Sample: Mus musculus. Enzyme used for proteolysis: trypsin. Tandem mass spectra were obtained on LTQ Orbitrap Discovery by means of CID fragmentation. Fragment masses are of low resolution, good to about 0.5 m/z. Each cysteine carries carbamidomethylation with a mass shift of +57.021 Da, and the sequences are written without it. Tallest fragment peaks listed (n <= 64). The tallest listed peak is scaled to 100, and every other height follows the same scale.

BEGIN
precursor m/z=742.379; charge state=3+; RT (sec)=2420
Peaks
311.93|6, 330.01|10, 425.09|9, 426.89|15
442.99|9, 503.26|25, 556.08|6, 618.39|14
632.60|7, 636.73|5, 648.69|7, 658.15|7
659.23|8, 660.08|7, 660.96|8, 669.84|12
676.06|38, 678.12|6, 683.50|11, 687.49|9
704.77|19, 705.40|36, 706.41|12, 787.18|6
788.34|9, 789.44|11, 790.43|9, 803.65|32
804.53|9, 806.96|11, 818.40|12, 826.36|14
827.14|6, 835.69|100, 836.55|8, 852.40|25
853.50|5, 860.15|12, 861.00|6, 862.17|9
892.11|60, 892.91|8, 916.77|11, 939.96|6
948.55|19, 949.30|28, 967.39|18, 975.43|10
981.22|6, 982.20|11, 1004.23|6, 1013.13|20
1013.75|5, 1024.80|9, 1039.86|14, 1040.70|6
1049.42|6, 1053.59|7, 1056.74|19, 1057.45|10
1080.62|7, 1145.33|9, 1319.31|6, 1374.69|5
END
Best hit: ISELLGM[Oxidation]DKAALDFSDAREK 99%
Elemental formula: C95H157N25O34S | Calculated monoisotopic mass: 2224.1045 Da | Share of listed intensity explained: 58% | Cleavages seen: 15 of 19 | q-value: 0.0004 | Neutral mass: 2224.115 Da
Ion assignments: 503.26 y4, 618.39 y5, 705.40 y6, 852.40 y7, 426.89 y7(2+), 967.39 y8, 1080.62 y9, 676.06 y12(2+), 806.96 y14(2+), 835.69 y15(2+), 892.11 y16(2+), 948.55 y17(2+), 1013.13 y18(2+), 1056.74 y19(2+), 704.77 y19(3+), 330.01 b3, 687.49 b13(2+), 862.17 b16(2+), 975.43 b18(2+), 1039.86 b19(2+), 826.36 y15-H2O(2+), 706.41 y6 iso1, 853.50 y7 iso1